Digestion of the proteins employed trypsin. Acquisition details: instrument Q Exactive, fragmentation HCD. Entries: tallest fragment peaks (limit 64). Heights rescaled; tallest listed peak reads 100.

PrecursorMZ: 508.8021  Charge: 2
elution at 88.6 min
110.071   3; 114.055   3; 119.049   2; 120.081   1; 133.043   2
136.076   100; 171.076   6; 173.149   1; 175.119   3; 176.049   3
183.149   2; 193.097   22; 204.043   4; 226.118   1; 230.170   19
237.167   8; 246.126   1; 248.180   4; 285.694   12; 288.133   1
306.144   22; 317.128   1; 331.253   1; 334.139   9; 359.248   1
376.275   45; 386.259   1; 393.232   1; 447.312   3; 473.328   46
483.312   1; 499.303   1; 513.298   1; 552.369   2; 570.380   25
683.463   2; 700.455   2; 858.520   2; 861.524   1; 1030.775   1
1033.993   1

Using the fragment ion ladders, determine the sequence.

Precursor m/z = 508.8021, charge = 2+, neutral mass = 1015.590 Da.

y-ion ladder, read starting at the C-terminus, from H2O plus a proton (19.018):
y1 376.275: +357.257 = K(+229.16)
y2 473.328: +97.053 = P
y3 570.380: +97.052 = P
y4 683.463: +113.083 = L/I
Last y -> MH+ (whole peptide): 333.13 = maybe F + W, or M(+15.99) + W; order not shown

The b series goes from the N-terminus, and its starting value is a proton (1.007):
b1 114.055: +113.048 = A with the terminal +42.01
b2 171.076: +57.021 = G
b3 334.139: +163.063 = Y

The spectrum matches [Acetyl]-AGYLPPK[TMT6plex], whose calculated mass is 1015.591 Da. Note that the steps do not separate L from I.

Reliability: secure
Identified fragments: 376.275 (y1); 473.328 (y2); 570.380 (y3); 683.463 (y4); 114.055 (b1); 171.076 (b2); 334.139 (b3); 359.248 (y1-NH3); 552.369 (y3-H2O); 306.144 (a3); 136.076 (immonium Y); 230.170 (intact tag)